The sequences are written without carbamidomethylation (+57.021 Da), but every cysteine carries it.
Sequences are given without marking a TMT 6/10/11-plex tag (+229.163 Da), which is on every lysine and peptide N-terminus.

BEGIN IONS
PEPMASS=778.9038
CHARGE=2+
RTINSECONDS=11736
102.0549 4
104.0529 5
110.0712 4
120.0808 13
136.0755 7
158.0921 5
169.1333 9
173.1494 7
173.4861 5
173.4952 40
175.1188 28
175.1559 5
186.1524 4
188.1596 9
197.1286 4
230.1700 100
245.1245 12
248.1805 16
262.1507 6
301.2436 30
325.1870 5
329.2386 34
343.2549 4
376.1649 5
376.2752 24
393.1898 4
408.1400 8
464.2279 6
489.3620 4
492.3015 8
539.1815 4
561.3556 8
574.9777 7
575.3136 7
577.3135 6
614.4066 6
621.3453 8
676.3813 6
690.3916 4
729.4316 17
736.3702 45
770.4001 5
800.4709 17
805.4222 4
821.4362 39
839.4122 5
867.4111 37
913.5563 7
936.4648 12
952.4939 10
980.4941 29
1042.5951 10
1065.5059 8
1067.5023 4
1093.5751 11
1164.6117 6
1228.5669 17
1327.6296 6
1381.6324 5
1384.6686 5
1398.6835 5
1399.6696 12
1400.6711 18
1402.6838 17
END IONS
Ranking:
1) VYEDMILAMSR, very high
Molecular formula: C65[13C]4H114N15[15N]O20S2
Calculated monoisotopic mass: 1555.7941 Da
Bond coverage: 10 of 10
Observed mass: 1555.793 Da
Residues the ladder does not order: none
Ion assignments: {"immonium E": 102.05, "immonium M": 104.05, "immonium Y": 136.08, "y1-NH3": 158.09, "y1": 175.12, "intact tag": 230.17, "y2-NH3": 245.12, "y2": 262.15, "a1": 301.24, "b1": 329.24, "y3-NH3": 376.16, "y3": 393.19, "internal YED": 408.14, "y4": 464.23, "b2": 492.30, "internal YEDM": 539.18, "y5": 577.31, "b3": 621.35, "y6": 690.39, "b4": 736.37, "y7": 821.44, "a5": 839.41, "b5": 867.41, "y8": 936.46, "a6": 952.49, "b6": 980.49, "y9": 1065.51, "b7": 1093.58, "b8": 1164.61, "y10": 1228.57}

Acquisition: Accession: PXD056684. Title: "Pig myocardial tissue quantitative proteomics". The sample analysed here came from Sus scrofa domesticus. Conditions of this sample: strain: Large White; material: myocardial tissue. Cleavage enzyme: trypsin. Spectra from Orbitrap Fusion, fragmentation method HCD.